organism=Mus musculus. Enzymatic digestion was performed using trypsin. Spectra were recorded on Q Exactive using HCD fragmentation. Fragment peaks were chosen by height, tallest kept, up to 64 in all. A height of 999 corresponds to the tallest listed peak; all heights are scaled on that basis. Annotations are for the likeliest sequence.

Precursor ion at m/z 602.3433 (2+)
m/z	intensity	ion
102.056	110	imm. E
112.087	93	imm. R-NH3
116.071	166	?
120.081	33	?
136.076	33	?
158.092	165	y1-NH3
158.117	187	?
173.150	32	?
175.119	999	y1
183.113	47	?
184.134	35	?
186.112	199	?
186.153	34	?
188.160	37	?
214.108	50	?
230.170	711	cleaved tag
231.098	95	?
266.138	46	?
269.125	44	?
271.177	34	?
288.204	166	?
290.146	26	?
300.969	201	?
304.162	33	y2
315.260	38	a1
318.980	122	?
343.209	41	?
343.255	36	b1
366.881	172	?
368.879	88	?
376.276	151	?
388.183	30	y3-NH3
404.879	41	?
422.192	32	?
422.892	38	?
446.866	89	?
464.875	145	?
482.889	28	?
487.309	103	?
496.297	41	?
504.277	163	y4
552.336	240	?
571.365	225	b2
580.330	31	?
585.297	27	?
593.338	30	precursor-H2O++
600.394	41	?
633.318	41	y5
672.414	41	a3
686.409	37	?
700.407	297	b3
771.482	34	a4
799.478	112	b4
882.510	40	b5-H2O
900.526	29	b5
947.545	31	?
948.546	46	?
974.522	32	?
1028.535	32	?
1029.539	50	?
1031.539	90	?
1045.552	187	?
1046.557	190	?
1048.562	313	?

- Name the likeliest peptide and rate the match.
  {"(tmt)-IK(succ)EVTER": "90%"}

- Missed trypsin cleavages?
  Zero.

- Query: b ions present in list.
  b1, b2, b3, b4 and b5.